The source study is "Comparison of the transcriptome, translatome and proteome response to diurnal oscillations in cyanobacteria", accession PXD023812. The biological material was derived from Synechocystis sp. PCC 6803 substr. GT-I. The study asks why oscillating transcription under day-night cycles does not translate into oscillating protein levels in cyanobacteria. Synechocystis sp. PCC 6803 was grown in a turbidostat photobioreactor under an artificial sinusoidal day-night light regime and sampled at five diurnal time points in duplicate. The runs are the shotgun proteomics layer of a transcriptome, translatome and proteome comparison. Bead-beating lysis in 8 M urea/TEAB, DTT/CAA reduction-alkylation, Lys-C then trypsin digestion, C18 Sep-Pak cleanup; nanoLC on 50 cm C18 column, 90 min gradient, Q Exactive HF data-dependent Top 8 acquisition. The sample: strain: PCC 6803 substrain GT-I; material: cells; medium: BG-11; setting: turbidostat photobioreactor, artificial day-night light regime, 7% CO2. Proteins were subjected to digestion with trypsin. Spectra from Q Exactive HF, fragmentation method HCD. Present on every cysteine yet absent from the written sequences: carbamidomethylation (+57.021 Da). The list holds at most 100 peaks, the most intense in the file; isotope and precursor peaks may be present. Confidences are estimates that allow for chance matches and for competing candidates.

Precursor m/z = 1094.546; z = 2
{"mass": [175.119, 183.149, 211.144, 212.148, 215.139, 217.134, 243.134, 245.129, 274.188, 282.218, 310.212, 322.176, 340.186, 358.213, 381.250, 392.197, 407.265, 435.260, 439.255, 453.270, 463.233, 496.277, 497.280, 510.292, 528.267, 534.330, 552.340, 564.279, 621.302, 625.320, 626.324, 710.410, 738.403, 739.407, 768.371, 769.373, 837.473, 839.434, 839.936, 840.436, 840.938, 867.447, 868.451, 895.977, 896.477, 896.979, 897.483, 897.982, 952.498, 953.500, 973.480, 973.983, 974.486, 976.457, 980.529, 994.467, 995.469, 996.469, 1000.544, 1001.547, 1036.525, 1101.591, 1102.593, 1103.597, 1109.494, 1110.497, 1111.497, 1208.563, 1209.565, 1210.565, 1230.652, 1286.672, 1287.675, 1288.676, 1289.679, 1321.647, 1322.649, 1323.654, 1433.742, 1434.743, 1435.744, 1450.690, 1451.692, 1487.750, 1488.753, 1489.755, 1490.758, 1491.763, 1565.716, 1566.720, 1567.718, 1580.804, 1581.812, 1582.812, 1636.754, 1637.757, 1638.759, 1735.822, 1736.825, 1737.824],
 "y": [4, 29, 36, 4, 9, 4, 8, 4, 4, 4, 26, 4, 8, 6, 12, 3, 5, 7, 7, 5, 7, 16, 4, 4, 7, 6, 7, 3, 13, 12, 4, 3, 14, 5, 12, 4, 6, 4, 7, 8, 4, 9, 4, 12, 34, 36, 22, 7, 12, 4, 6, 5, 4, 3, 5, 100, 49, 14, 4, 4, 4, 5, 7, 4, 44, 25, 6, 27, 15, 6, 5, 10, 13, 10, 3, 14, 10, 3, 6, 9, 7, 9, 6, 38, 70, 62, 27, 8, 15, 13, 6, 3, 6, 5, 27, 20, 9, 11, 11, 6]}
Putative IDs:
1. EIPIVADELVDPEFGTGCVK, confident
Mods: only the fixed ones | Elemental formula: C97H154N22O33S | Monoisotopic mass: 2187.0769 Da | Intensity explained: 59% | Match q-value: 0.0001 | Taxon: Synechocystis sp. | Order taken from the database: E1-I2, P12-E13, G17-K20
Peak identities: 183.149 [internal-IP-CO]; 211.144 [internal-IP]; 212.148 [internal-IP isotope]; 215.139 [a2]; 243.134 [b2]; 310.212 [internal-PIV]; 322.176 [b3-H2O]; 340.186 [b3]; 381.250 [internal-PIVA]; 435.260 [b4-H2O]; 453.270 [b4]; 463.233 [y4]; 496.277 [internal-PIVAD]; 497.280 [internal-PIVAD isotope]; 534.330 [b5-H2O]; 552.340 [b5]; 564.279 [y5]; 621.302 [y6]; 625.320 [internal-PIVADE]; 626.324 [internal-PIVADE isotope]; 710.410 [a7]; 738.403 [b7]; 739.407 [b7 isotope]; 768.371 [y7]; 769.373 [y7 isotope]; 867.447 [b8]; 868.451 [b8 isotope]; 973.480 [y18^2]; 973.983 [y18^2 isotope]; 974.486 [y18^2 2nd isotope]; 976.457 [y9-H2O]; 980.529 [b9]; 994.467 [y9]; 995.469 [y9 isotope]; 996.469 [y9 2nd isotope]; 1109.494 [y10]; 1110.497 [y10 isotope]; 1111.497 [y10 2nd isotope]; 1208.563 [y11]; 1209.565 [y11 isotope]; 1210.565 [y11 2nd isotope]; 1321.647 [y12]; 1322.649 [y12 isotope]; 1323.654 [y12 2nd isotope]; 1450.690 [y13]; 1451.692 [y13 isotope]; 1565.716 [y14]; 1566.720 [y14 isotope]; 1567.718 [y14 2nd isotope]; 1636.754 [y15]; 1637.757 [y15 isotope]; 1638.759 [y15 2nd isotope]; 1735.822 [y16]; 1736.825 [y16 isotope]; 1737.824 [y16 2nd isotope]